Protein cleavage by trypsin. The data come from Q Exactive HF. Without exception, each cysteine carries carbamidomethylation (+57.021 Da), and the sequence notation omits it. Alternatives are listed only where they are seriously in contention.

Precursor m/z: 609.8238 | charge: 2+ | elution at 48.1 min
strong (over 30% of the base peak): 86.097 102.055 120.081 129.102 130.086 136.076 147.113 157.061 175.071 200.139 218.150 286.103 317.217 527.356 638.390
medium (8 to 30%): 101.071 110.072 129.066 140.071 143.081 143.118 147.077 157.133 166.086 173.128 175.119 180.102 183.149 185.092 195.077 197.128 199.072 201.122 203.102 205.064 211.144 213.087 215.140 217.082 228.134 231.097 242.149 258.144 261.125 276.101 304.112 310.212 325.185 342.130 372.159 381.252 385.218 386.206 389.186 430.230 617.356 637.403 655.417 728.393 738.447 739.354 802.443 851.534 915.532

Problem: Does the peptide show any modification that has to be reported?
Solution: Reportable modification: yes; oxidation on M5.

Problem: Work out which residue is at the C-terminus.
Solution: Lysine, i.e. K.

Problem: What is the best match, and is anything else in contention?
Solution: {"SSELM[+15.9949]QPIVAK": 0.99}

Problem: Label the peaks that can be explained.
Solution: 147.113: y1; 218.150: y2; 317.217: y3; 527.356: y5; 655.417: y6; 802.443: y7; 915.532: y8; 175.071: b2; 304.112: b3; 129.102: y1-H2O; 130.086: y1-NH3; 200.139: y2-H2O; 201.122: y2-NH3; 638.390: y6-NH3; 738.447: y7-CH4SO; 851.534: y8-CH4SO; 157.061: b2-H2O; 286.103: b3-H2O; 147.077: a2; 183.149: internal PI-CO; 199.072: internal SE-H2O; 211.144: internal PI; 217.082: internal SE; 261.125: internal LM[+15.9949]; 276.101: internal M[+15.9949]Q; 310.212: internal PIV; 381.252: internal PIVA; 389.186: internal LM[+15.9949]Q; 86.097: imm. L/I; 101.071: imm. Q; 102.055: imm. E